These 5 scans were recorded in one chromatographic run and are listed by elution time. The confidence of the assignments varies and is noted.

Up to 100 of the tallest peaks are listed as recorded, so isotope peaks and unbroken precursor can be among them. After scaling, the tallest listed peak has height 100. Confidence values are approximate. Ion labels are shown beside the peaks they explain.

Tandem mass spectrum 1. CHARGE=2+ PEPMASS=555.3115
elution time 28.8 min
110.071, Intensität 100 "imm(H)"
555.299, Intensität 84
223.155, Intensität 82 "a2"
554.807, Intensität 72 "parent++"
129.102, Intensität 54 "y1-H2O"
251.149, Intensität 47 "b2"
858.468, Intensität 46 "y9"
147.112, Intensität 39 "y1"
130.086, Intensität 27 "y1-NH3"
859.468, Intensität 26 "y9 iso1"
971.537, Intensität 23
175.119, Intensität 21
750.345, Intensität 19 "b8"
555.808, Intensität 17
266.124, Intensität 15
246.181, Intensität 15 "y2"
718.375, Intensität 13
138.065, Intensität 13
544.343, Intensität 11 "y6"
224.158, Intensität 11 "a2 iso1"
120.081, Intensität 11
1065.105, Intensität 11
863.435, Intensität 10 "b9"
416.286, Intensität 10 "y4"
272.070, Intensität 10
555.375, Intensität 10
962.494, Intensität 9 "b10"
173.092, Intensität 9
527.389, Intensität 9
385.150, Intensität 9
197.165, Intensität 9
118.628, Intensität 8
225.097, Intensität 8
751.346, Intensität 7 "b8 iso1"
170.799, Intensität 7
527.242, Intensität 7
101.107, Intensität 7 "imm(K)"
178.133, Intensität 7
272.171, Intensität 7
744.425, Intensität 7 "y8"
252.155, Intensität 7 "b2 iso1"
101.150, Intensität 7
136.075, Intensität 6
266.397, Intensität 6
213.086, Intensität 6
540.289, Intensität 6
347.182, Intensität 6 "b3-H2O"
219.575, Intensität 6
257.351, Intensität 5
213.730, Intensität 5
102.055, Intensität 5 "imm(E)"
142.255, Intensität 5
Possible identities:
- HINEAGAGLVK at M+1 0.99

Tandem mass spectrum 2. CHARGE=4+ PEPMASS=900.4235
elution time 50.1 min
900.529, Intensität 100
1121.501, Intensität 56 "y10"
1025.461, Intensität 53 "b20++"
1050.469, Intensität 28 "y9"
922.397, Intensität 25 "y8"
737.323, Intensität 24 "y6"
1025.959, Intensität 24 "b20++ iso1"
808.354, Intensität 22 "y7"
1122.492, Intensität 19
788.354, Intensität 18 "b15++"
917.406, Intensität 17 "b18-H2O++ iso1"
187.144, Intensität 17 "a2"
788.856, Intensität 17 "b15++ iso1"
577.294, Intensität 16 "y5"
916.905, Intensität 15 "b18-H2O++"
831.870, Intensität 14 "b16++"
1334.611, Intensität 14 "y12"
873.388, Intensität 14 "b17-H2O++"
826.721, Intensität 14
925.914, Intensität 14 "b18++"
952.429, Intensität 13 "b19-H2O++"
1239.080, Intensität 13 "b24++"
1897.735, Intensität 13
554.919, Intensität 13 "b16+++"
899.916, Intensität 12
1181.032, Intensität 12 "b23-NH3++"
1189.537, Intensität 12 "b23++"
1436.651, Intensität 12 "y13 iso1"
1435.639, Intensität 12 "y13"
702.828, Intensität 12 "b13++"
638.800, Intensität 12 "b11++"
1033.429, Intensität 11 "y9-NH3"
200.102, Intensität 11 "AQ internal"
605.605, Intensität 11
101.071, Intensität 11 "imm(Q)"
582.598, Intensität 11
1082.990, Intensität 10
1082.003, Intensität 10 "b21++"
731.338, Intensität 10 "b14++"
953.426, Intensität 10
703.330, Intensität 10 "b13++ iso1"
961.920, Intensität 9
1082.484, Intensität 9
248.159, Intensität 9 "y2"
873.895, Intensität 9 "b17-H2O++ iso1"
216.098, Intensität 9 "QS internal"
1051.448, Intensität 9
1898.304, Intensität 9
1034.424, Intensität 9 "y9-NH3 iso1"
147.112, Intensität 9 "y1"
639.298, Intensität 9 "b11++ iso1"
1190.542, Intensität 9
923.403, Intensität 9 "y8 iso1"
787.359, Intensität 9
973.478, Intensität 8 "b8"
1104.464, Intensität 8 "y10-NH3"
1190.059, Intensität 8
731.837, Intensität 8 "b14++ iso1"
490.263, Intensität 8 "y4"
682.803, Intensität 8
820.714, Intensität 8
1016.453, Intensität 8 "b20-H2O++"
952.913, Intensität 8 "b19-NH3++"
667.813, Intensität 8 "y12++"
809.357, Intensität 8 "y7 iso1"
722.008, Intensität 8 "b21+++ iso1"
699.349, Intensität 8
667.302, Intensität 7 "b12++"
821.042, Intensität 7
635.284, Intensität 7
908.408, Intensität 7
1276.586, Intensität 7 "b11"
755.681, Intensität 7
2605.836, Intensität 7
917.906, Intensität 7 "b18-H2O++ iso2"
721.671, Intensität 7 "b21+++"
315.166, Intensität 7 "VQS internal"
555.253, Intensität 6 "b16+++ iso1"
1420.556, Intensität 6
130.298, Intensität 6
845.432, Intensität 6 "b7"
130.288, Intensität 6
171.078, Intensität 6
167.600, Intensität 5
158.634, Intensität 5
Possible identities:
- TIQHEHVQSTDGAGNSTSAQITNVAQNAC(+57.02)SNQTK at M+1 0.99

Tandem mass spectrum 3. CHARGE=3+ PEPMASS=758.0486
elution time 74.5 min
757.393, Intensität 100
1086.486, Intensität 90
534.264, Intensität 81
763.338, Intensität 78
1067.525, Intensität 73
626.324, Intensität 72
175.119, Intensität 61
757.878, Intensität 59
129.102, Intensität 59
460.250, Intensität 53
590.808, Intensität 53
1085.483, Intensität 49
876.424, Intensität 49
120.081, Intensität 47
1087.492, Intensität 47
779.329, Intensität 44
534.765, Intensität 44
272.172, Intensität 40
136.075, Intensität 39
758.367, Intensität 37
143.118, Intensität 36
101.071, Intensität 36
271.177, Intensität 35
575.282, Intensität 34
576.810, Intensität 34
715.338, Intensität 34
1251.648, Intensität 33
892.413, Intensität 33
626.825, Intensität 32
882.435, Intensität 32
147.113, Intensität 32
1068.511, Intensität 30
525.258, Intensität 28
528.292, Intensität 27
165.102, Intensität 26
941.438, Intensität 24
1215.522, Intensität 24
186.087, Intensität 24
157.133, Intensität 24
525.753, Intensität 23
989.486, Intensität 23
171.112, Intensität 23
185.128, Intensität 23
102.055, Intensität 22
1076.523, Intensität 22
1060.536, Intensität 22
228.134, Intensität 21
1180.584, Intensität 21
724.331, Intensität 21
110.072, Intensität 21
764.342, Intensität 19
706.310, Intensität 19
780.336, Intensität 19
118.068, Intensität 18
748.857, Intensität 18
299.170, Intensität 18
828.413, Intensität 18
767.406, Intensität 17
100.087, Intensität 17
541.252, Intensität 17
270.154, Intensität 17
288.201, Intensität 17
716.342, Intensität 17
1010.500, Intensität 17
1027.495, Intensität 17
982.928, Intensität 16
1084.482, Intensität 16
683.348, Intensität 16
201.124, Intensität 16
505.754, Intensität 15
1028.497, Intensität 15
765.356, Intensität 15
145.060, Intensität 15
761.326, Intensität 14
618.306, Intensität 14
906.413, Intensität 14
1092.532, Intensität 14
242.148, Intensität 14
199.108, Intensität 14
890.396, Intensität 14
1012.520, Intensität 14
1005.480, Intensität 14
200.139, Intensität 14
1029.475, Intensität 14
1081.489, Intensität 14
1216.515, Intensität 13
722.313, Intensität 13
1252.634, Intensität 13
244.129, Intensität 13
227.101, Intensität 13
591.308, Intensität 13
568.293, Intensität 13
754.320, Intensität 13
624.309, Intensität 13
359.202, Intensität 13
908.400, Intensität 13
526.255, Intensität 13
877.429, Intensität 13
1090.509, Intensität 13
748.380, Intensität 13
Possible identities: no confident match

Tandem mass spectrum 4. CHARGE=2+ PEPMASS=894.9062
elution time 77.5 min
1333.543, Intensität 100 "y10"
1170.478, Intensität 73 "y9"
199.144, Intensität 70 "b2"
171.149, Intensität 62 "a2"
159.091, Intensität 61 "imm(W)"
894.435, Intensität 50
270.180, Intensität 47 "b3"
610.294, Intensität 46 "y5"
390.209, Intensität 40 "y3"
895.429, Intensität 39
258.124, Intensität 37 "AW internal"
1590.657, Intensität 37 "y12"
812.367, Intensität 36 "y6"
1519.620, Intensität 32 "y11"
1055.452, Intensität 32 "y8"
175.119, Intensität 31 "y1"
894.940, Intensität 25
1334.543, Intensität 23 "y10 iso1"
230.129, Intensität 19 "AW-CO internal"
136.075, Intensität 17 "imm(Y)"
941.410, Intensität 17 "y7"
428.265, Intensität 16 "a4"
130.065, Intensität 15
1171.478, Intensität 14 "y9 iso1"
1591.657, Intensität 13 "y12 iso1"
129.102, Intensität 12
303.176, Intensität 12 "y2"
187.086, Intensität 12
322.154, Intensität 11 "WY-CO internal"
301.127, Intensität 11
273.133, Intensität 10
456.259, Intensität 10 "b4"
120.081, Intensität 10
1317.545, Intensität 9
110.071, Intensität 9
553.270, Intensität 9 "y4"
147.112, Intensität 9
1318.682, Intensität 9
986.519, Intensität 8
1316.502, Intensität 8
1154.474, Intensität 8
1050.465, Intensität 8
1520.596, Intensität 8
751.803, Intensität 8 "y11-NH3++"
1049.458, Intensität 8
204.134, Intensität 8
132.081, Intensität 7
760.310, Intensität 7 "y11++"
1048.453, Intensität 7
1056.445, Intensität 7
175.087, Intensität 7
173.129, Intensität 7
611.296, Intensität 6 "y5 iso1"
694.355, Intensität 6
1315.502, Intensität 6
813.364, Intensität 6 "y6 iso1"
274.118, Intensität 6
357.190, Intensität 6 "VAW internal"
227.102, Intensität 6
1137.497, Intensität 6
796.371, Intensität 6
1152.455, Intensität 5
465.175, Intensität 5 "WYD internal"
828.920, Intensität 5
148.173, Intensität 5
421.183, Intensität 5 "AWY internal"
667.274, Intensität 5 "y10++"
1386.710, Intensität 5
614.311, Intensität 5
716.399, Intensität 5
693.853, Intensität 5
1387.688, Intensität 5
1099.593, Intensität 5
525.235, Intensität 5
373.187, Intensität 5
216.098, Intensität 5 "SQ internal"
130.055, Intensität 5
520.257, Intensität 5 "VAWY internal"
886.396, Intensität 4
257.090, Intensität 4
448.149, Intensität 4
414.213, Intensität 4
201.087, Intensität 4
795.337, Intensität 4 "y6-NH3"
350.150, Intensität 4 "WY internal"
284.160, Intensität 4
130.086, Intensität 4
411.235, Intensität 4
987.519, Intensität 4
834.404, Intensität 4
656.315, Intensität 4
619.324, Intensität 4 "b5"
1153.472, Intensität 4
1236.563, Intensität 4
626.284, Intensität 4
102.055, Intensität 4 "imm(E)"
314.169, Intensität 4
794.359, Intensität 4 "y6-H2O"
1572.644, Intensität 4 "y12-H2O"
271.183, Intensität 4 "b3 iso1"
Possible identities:
- VVAWYDNEW(+15.99)GYSQR 0.75

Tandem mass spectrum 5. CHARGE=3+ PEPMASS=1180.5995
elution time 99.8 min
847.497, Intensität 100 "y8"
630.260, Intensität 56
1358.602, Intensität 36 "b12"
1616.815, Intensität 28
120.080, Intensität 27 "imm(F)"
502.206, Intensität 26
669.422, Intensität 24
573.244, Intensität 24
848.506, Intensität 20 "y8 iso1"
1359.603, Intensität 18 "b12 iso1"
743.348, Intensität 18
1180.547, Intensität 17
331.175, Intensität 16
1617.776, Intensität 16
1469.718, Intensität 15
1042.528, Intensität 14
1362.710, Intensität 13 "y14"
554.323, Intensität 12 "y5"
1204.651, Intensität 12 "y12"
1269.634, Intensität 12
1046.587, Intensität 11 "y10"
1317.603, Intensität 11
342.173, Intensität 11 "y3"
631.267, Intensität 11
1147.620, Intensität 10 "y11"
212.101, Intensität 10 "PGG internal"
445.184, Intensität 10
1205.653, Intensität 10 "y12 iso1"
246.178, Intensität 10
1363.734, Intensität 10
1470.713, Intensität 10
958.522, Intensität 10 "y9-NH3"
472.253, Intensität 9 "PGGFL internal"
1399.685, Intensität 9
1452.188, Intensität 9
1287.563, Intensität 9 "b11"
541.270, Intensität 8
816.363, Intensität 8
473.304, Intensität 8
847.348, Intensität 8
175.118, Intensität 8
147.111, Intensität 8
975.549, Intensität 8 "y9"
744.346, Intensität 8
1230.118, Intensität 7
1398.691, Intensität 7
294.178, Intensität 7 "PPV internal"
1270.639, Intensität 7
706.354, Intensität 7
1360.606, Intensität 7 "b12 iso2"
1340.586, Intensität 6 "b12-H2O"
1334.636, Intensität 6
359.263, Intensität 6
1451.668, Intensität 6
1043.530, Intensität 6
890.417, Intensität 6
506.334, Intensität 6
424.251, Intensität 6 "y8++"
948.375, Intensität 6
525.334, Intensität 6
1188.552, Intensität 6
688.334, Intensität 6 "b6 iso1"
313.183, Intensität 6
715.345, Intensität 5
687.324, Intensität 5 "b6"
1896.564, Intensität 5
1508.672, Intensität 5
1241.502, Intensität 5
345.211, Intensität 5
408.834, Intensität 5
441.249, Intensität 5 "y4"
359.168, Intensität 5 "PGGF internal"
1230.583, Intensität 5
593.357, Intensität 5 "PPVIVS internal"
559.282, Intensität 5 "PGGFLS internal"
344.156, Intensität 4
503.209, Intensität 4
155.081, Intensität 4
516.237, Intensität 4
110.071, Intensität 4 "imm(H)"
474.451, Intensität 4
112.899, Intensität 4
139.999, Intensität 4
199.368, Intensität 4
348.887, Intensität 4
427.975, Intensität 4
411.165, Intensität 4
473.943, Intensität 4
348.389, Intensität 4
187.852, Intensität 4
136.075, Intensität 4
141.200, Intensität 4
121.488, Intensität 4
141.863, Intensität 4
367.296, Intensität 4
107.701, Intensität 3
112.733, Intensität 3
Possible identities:
- VPDDLFLDDQEAPGGFLSFLGTGTAQPPVIVSHV at M+1 0.90

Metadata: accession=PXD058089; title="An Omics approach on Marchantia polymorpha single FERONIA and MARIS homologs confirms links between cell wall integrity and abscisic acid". Origin (species): Marchantia polymorpha. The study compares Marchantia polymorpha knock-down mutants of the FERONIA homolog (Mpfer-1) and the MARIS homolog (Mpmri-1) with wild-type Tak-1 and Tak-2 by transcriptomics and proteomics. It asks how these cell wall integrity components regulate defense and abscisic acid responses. Sample details: run type: fraction series; material: thallus with rhizoids; pooled conditions: Tak-1, Tak-2, Mpfer-1, Mpmri-1; extract: strong cation exchange fractionation; fraction: SCX fraction 8. Enzyme: trypsin. Mass spectrometer: Q Exactive Plus. Fragmentation method: HCD.